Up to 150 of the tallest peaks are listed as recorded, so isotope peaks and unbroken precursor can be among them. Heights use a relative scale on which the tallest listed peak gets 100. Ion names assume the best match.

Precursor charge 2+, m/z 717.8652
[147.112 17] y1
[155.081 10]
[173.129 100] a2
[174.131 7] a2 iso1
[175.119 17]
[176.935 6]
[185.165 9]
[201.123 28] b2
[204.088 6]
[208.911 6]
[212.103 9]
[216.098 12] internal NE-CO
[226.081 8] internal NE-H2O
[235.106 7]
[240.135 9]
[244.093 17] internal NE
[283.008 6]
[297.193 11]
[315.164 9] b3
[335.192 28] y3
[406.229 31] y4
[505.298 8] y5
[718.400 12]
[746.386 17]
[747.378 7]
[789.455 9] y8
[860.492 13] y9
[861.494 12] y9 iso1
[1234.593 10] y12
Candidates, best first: {"TVNEMAANVVASTK": "99%"}
Elemental formula: C59H103N17O22S
Calculated monoisotopic mass: 1433.7184 Da
Error: -1.8 ppm
Explained intensity: 70%
Bond coverage: 8 of 13
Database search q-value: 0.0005
Order taken from the database: T1-V2, E4-M5, A7-V9, S12-T13

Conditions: Organism(s): Equus caballus. Proteolysis was carried out with trypsin. Peptide fragmentation: HCD.